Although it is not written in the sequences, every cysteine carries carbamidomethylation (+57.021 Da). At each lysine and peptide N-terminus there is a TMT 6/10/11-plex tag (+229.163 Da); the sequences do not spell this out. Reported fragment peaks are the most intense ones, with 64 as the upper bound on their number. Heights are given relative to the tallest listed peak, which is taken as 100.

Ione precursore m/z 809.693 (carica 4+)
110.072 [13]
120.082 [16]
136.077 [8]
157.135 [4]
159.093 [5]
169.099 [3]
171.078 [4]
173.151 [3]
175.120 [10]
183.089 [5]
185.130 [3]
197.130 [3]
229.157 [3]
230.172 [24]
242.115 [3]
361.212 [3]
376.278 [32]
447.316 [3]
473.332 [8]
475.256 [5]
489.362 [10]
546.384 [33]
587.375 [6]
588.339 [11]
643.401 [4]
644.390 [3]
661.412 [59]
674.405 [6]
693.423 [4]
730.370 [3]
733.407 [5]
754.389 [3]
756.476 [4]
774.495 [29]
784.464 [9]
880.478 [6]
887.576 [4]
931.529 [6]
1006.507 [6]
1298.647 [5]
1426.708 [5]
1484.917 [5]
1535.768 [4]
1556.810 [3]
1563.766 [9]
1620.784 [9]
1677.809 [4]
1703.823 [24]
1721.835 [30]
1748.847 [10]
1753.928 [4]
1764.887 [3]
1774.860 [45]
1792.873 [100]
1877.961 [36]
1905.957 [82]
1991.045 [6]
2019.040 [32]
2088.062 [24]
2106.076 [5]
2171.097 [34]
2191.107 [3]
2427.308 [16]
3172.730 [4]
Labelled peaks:
ion	m/z
y(1) +K	376.278
y(2) +L	489.362
y(3) +G	546.384
y(4) +N[+0.9840]	661.412
y(5) +L	774.495
y(6) +L	887.576
b(1) +M	361.212
b(2) +N	475.256
b(3) +I	588.339
b(5) +PV	784.464
b(6) +F	931.529
b(9) +HDD	1298.647
b(10) +Q	1426.708
b(11) +H	1563.766
b(12) +G	1620.784
b(13) +T	1721.835
b(14) +A	1792.873
b(15) +I	1905.957
b(16) +I	2019.040
b(17) +S	2106.076
y(4)-H2O	643.401
y(4)-NH3	644.390
b(13)-H2O	1703.823
b(14)-H2O	1774.860
b(17)-H2O	2088.062
a(11)	1535.768
a(14)	1764.887
a(15)	1877.961
a(16)	1991.045
int AI-CO	157.135
int AI	185.130
int PV	197.130
imm H	110.072
imm F	120.082
whole tag	230.172
Peptide: MNIPVFHDDQHGTAIISTAALLN[+0.9840]GLK
Match confidence: very high, 99%
Other candidates: none
Modified residues: deamidation on N23 | Molecular formula: C139[13C]8H237N35[15N]2O42S | Theoretical neutral mass: 3234.7477 Da | Matched intensity: 79% | Bond coverage: 20 of 25 | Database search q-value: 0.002 | Protein's organism: Cupriavidus necator

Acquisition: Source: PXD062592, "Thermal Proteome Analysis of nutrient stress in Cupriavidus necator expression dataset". The biological source of the sample is Cupriavidus necator H16. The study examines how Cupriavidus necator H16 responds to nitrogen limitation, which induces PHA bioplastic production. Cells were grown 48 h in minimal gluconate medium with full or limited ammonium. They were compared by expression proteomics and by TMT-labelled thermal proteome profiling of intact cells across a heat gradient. Sample conditions: strain: H16; material: cells. The proteins had been digested by trypsin. Which instrument? Q Exactive. Fragments with a clear isotope pattern were recalculated as singly charged ions.